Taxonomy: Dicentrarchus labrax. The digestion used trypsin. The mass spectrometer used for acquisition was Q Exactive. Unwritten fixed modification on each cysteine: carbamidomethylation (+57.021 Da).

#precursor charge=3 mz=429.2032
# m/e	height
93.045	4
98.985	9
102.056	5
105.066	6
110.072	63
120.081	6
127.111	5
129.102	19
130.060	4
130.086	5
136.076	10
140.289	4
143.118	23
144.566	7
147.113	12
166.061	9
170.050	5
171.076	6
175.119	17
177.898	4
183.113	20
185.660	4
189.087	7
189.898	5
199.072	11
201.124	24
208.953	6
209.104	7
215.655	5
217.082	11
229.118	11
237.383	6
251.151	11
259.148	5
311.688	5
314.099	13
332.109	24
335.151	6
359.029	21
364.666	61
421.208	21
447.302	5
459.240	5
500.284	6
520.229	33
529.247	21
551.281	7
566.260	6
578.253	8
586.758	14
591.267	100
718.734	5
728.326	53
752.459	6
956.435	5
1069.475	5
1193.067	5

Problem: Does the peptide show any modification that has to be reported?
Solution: No, none to report.

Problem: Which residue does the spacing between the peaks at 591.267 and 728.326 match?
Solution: Taking the difference yields 137.059, in agreement with histidine (H), residue mass 137.059.

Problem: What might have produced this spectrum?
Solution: LDTDIHANACR [0.99]

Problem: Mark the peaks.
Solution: [(110.072, "imm. H"), (175.119, "y1"), (189.087, "internal DT-CO"), (199.072, "internal DT-H2O"), (201.124, "a2"), (209.104, "internal HA"), (217.082, "internal DT"), (229.118, "b2"), (251.151, "internal IH"), (314.099, "internal DTD-H2O"), (332.109, "internal DTD"), (335.151, "y2"), (364.666, "y6^2"), (421.208, "y7^2"), (520.229, "y4"), (529.247, "y9^2"), (586.758, "y10^2"), (591.267, "y5"), (728.326, "y6"), (956.435, "y8")]

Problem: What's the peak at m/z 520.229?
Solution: The signal at m/z 520.229 is annotated y4: the last 4 residues (NACR), charge 1+.

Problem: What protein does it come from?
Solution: Selenocysteine-specific elongation factor (eefsec, A0A8C4F7U8), residues 425 to 435.

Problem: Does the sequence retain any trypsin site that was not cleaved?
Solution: Missed cleavages: none.

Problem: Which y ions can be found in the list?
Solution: y1, y2, y4, y5, y6, y7, y8, y9 and y10.